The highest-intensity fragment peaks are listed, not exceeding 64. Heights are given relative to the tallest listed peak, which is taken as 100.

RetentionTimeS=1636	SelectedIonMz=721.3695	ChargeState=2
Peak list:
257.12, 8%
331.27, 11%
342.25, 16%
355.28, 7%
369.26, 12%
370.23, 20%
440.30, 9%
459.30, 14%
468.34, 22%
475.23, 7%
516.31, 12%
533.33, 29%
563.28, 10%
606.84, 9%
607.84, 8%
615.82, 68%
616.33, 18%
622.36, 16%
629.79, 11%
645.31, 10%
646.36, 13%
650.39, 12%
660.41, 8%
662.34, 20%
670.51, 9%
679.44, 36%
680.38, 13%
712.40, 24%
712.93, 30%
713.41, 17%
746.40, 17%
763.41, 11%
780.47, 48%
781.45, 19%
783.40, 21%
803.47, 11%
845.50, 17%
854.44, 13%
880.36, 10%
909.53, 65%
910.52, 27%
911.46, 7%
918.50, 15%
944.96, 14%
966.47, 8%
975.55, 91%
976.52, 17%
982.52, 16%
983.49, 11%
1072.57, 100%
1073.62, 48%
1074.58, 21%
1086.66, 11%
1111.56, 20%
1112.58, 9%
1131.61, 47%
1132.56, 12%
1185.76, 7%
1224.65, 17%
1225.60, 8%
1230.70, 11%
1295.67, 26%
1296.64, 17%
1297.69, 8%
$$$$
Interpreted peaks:
1072.57: y9
909.53: y8
1073.62: y9 M+1
780.47: y7
679.44: y6
533.33: b5
910.52: y8 M+1
1295.67: b12
712.40: precursor-H2O++
662.34: b6
1111.56: b10
370.23: b4
781.45: y7 M+1
1296.64: b12 M+1
746.40: b7-NH3
1224.65: b11
342.25: a4
622.36: y5
459.30: y4
680.38: y6 M+1
516.31: b5-NH3
650.39: y11++
331.27: y3
803.47: b8-NH3
763.41: b7
645.31: b6-NH3
1112.58: b10 M+1
966.47: b9-NH3
1225.60: b11 M+1
257.12: b3
1185.76: y10
Proposed sequence: AANLYETGYQLAK
Posterior probability: 99%
Molecular formula: C65H100N16O21
Calculated mass: 1440.7249 Da
Mass error: -0.3 ppm
Share of listed intensity explained: 54%
Cleavages seen: 11 of 12
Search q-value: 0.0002
Protein: Neprilysin (Blon_0591, B7GPH1)
Observed mass: 1440.724 Da

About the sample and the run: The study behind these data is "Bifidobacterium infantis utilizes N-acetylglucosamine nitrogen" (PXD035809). Organisms in this study: Bifidobacterium longum subsp. infantis and Bifidobacterium longum subsp. infantis ATCC 15697 = JCM 1222 = DSM 20088. Sample conditions: strain: ATCC 15697 (UMA 272); material: cells; medium: modified MRS with L-cysteine 0.03% only; time: mid-exponential phase. Proteolysis: trypsin. Acquired on Orbitrap Fusion. Fragment tolerance: 0.5 m/z.